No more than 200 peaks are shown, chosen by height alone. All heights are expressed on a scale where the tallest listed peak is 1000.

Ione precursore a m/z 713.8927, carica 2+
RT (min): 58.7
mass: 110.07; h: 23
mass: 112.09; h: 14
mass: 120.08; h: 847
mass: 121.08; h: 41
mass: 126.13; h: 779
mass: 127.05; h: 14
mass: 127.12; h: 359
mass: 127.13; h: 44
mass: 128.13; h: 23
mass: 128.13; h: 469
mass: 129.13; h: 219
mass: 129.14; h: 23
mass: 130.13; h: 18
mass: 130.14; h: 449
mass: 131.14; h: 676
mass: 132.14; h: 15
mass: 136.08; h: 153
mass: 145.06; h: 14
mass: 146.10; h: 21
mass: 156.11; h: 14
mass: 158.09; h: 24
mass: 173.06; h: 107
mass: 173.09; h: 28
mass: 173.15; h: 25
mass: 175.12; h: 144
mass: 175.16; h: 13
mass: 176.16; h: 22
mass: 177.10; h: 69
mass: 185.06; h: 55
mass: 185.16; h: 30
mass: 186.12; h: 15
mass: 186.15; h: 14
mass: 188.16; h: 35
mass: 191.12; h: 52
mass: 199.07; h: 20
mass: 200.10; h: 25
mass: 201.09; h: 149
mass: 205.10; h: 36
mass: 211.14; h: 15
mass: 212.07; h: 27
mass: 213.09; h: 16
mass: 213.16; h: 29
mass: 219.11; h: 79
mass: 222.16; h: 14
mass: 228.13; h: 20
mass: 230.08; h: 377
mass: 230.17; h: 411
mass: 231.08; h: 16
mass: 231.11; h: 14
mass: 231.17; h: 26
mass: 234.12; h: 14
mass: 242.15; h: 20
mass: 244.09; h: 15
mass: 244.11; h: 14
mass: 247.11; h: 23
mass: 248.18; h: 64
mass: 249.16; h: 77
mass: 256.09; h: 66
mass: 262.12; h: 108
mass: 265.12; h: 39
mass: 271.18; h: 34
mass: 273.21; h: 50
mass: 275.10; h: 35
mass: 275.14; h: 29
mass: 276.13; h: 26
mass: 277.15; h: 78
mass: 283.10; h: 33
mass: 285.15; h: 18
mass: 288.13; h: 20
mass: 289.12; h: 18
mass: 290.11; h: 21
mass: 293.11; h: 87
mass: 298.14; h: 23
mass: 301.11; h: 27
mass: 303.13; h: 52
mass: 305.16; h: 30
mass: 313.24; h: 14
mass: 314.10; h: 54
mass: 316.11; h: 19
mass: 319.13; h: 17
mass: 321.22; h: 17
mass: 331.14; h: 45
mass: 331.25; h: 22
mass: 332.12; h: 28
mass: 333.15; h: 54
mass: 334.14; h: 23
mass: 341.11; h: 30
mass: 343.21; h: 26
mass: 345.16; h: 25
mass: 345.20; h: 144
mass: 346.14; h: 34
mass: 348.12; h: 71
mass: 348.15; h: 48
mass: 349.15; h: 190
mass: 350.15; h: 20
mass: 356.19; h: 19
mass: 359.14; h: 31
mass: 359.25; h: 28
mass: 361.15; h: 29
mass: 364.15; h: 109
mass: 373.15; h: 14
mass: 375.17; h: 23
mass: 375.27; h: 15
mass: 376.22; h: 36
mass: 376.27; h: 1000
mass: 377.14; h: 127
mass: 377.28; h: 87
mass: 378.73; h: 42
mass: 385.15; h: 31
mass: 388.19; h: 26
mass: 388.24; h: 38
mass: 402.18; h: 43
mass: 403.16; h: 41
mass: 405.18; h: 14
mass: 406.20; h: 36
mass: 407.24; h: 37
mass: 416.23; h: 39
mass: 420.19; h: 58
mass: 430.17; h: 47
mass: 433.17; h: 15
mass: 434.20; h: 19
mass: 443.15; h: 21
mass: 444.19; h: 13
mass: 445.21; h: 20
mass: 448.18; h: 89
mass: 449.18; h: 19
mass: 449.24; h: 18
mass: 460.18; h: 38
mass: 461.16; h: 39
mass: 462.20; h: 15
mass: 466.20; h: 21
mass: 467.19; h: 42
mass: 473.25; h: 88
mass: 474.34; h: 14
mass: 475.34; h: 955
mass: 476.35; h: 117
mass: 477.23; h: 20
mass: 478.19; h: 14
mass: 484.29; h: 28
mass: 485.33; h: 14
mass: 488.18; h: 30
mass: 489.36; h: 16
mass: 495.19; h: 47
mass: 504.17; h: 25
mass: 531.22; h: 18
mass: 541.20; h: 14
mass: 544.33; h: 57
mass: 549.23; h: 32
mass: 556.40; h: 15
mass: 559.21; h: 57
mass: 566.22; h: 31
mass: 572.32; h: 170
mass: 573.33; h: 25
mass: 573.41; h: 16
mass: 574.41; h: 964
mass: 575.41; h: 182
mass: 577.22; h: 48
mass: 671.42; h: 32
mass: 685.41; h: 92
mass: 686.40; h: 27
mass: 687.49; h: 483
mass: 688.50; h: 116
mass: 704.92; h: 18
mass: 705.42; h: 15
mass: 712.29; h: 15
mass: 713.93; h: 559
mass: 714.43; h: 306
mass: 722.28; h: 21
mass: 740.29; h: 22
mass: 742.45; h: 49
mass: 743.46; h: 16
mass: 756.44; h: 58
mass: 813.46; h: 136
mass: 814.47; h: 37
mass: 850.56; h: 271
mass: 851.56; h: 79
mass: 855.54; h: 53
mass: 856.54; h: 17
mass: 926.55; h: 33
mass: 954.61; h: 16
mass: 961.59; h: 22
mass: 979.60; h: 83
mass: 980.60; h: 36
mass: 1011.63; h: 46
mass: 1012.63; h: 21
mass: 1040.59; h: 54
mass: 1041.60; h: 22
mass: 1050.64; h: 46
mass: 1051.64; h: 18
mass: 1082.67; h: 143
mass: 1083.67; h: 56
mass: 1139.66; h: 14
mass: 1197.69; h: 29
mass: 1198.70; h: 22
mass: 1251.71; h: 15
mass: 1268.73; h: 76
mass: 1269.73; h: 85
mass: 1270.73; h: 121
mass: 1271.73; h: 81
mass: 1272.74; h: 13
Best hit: DGGFAEYIVVK[TMT6plex]
Chance of being right: 0.99
Modifications: a TMT 6/10/11-plex tag on K11; Molecular formula: C64[13C]4H104N13[15N]O19; Intensity explained: 69%; Bonds covered: 9 of 10; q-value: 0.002; Observed mass: 1425.771 Da; Order taken from the database: D1-G2
Fragment matches:
* 376.27 = y(1)+
* 475.34 = y(2)+
* 574.41 = y(3)+
* 687.49 = y(4)+
* 850.56 = y(5)+
* 979.60 = y(6)+
* 1050.64 = y(7)+
* 173.06 = b(2)+
* 230.08 = b(3)+
* 377.14 = b(4)+
* 448.18 = b(5)+
* 577.22 = b(6)+
* 740.29 = b(7)+
* 359.25 = y(1)-NH3+
* 556.40 = y(3)-H2O+
* 961.59 = y(6)-H2O+
* 212.07 = b(3)-H2O+
* 359.14 = b(4)-H2O+
* 430.17 = b(5)-H2O+
* 559.21 = b(6)-H2O+
* 722.28 = b(7)-H2O+
* 145.06 = a(2)+
* 349.15 = a(4)+
* 420.19 = a(5)+
* 549.23 = a(6)+
* 712.29 = a(7)+
* 173.09 = internal-AE-CO
* 177.10 = internal-GF-CO
* 185.16 = internal-IV-CO
* 191.12 = internal-FA-CO
* 201.09 = internal-AE
* 205.10 = internal-GF
* 213.16 = internal-IV
* 219.11 = internal-FA
* 249.16 = internal-YI-CO
* 262.12 = internal-GGF
* 265.12 = internal-EY-CO
* 275.10 = internal-EY-H2O
* 276.13 = internal-GFA
* 277.15 = internal-YI
* 293.11 = internal-EY
* 333.15 = internal-GGFA
* 346.14 = internal-AEY-H2O
* 348.15 = internal-FAE
* 364.15 = internal-AEY
* 376.22 = internal-YIV
* 388.19 = internal-EYI-H2O
* 405.18 = internal-GFAE
* 406.20 = internal-EYI
* 477.23 = internal-AEYI
* 120.08 = Imm-F
* 136.08 = Imm-Y
* 230.17 = intact tag
* 126.13 = reporter ion
* 127.12 = reporter ion
* 127.13 = reporter ion
* 128.13 = reporter ion
* 128.13 = reporter ion
* 129.13 = reporter ion
* 129.14 = reporter ion
* 130.13 = reporter ion
* 130.14 = reporter ion
* 131.14 = reporter ion
* 121.08 = Imm-F iso1
* 132.14 = reporter ion iso1
* 231.08 = b(3)+ iso1
* 231.17 = intact tag iso1
* 350.15 = a(4)+ iso1
* 377.28 = y(1)+ iso1
* 449.18 = b(5)+ iso1
* 476.35 = y(2)+ iso1
* 575.41 = y(3)+ iso1
* 688.50 = y(4)+ iso1
* 851.56 = y(5)+ iso1
* 980.60 = y(6)+ iso1
* 1051.64 = y(7)+ iso1

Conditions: Protein digestion was performed with trypsin.